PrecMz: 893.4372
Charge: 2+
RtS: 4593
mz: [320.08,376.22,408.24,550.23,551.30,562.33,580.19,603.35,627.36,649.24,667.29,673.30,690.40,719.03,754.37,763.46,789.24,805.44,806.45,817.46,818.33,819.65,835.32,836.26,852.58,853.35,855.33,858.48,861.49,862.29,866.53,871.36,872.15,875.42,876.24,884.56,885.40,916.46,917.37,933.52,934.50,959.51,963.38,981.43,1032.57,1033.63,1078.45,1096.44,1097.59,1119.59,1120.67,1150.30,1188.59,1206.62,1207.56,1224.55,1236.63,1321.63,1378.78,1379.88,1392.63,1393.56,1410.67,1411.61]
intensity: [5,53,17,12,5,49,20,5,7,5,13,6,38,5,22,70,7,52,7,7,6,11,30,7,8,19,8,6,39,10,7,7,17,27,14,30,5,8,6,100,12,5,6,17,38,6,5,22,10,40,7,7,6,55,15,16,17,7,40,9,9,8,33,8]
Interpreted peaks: 376.22 is y1, 408.24 is b3, 562.33 is y2, 580.19 is b5, 649.24 is b6-H2O, 667.29 is b6, 673.30 is y3-NH3, 690.40 is y3, 754.37 is b7, 763.46 is y11(2+), 805.44 is y4, 806.45 is y4 isotope, 835.32 is b8-H2O, 836.26 is b8-H2O isotope, 853.35 is b8, 884.56 is prec-H2O(2+), 916.46 is y5-NH3, 917.37 is y5-NH3 isotope, 933.52 is y5, 934.50 is y5 isotope, 963.38 is b9-H2O, 981.43 is b9, 1032.57 is y6, 1033.63 is y6 isotope, 1078.45 is b10-H2O, 1096.44 is b10, 1097.59 is b10 isotope, 1119.59 is y7, 1120.67 is y7 isotope, 1188.59 is y8-H2O, 1206.62 is y8, 1207.56 is y8 isotope, 1224.55 is b11, 1321.63 is y9, 1378.78 is y10, 1379.88 is y10 isotope, 1392.63 is b12-H2O, 1410.67 is b12, 1411.61 is b12 isotope
Peptide call: FIM(+15.99)GDSSVQDQWK(+229.16) [0.99]
Elemental formula: C76[13C]4H121N18[15N]O25S | Calculated mass: 1784.8606 Da | Precursor error: -0.4 ppm | Intensity explained: 78% | Bond coverage: 11 of 12 | From protein: Tyrosine-protein phosphatase non-receptor type 1 (PTPN1, P18031) | Protein's organism: Homo sapiens | Observed mass: 1784.860 Da | Order taken from the database: F1-I2

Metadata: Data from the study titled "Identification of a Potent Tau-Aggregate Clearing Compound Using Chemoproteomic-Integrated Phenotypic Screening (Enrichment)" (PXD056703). Organism(s): Homo sapiens. Conditions of this sample: strain: SH-SY5Y; material: cell lysate; extract: streptavidin enrichment of probe-labelled proteins. The digesting enzyme was trypsin. Data were collected with CID fragmentation on Orbitrap Fusion Lumos. Fragment masses are of low resolution, good to about 0.5 m/z.